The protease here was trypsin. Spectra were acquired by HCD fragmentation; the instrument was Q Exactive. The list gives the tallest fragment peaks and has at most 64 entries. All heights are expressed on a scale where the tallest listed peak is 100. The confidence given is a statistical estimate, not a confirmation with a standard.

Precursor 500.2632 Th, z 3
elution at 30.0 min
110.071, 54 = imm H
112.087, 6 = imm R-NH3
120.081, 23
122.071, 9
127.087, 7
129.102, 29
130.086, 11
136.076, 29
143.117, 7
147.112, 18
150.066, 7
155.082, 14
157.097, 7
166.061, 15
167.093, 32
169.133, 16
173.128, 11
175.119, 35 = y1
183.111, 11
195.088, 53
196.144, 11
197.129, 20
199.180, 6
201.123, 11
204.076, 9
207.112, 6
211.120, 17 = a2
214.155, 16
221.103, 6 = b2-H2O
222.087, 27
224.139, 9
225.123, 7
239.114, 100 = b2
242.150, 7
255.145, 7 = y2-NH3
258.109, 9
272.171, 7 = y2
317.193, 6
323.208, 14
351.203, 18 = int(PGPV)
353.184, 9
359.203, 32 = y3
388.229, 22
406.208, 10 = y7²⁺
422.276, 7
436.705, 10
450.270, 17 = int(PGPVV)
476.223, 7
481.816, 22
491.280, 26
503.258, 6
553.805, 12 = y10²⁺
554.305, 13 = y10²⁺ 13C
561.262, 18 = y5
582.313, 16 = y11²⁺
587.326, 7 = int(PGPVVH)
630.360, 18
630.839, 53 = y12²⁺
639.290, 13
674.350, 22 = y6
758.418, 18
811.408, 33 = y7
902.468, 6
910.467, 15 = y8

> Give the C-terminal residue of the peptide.
Arginine (R).

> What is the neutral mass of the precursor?
1497.768 Da, the result of (m/z minus 1.00728) times 3.

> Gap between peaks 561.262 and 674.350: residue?
The difference is 113.088, which corresponds to leucine or isoleucine (L/I), residue mass 113.084.

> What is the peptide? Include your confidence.
1. THPGPVVHLSDSPR | 0.99

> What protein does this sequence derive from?
Syntaxin-binding protein 5-like (Stxbp5l, Q5DQR4), residues 205 to 218.

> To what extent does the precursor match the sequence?
The error is -0.7 ppm relative to the theoretical m/z of 500.2636.